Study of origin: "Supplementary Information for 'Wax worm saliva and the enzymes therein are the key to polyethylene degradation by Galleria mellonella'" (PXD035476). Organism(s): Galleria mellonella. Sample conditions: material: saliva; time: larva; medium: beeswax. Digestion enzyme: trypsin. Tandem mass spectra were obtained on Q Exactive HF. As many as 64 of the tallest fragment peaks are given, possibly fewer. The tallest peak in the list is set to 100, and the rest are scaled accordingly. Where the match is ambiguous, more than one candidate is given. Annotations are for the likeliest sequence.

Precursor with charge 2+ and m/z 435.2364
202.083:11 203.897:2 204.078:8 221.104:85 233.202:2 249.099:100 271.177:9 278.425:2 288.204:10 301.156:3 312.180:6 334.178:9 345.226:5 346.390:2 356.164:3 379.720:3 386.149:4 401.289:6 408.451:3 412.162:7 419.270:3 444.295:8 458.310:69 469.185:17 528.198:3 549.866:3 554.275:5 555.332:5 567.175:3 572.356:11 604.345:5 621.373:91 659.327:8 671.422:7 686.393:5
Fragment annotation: y2 at 288.204, y3 at 401.289, y4 at 458.310, y5 at 621.373, y6^2+ at 379.720, b2 at 249.099, b3 at 412.162, b4 at 469.185, y2-NH3 at 271.177, y5-NH3 at 604.345, a2 at 221.104, int. YGL at 334.178
Candidates, best first:
1. [-17.0265]-QHYGLIR	99%
PTMs: cyclisation to pyroglutamate on the N-terminus
Formula: C40H60N12O10
Calculated monoisotopic mass: 868.4555 Da
Intensity explained: 79%
Backbone bonds with an ion: 5 of 6
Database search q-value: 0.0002
From protein: Apolipophorin isoform X1 (LOC113521068, A0A6J1X726)
Location: 589-595
Precursor neutral mass: 868.458 Da
Residues whose order the peaks leave open: I6-R7